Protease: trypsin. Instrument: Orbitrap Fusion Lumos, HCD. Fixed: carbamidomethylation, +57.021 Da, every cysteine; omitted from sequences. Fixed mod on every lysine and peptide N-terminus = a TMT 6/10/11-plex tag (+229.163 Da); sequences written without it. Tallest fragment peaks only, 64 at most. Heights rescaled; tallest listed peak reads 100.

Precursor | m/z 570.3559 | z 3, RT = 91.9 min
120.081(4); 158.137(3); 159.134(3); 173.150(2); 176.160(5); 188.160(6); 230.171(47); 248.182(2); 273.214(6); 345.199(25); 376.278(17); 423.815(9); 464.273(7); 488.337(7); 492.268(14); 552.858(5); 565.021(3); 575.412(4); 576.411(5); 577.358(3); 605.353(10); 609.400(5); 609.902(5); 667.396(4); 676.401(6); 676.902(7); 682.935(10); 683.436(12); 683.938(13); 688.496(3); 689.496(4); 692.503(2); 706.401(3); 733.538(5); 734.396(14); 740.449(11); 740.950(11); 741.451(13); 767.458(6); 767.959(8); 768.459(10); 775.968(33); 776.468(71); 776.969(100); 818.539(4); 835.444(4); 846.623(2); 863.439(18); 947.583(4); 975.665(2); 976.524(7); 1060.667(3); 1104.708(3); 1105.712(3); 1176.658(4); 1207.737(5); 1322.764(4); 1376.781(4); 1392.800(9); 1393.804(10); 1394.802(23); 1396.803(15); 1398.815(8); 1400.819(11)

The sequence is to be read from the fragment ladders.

Given a precursor m/z of 570.3559 and a charge of 3+, the neutral mass equals 1708.046 Da.

Beginning at water plus a proton (19.018), read the y ions from the C-terminus:
y1 376.278: +357.260 = K(+229.16)
y2 733.538: +357.260 = K(+229.16)
y3 846.623: +113.085 = L/I
y4 975.665: +129.042 = E
y5 1104.708: +129.043 = E
Going from the last y ion to the whole peptide (MH+): 604.35 = an unresolved gap

b ladder, read from the N-terminal end, beginning with a proton (1.007):
b1 345.199: +344.192 = D with the terminal +229.16
b2 492.268: +147.069 = F
b3 605.353: +113.085 = L/I
b4 734.396: +129.043 = E
b5 863.439: +129.043 = E
b6 976.524: +113.085 = L/I
Between the last b ion and the whole peptide (MH+ - H2O): 714.52 = possibly K(+229.16) + K(+229.16)

The matching peptide is DFLEEIKK; 1708.038 Da is its calculated mass. The masses do not tell L from I, so that choice is not read from the ladders.

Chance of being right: 99%
Ion assignments: 376.278 [y1 +K], 733.538 [y2 +K], 846.623 [y3 +I], 423.815 [y3²⁺], 975.665 [y4 +E], 488.337 [y4²⁺], 1104.708 [y5 +E], 552.858 [y5²⁺], 609.400 [y6²⁺ +L], 682.935 [y7²⁺ +F], 345.199 [b1 +D], 492.268 [b2 +F], 605.353 [b3 +L], 734.396 [b4 +E], 863.439 [b5 +E], 976.524 [b6 +I], 667.396 [b7²⁺ +K], 464.273 [a2], 577.358 [a3], 706.401 [a4], 835.444 [a5], 120.081 [immonium F], 230.171 [tag ion], 609.902 [y6²⁺ 13C], 683.436 [y7²⁺ 13C], 683.938 [y7²⁺ 13C2], 1105.712 [y5 13C]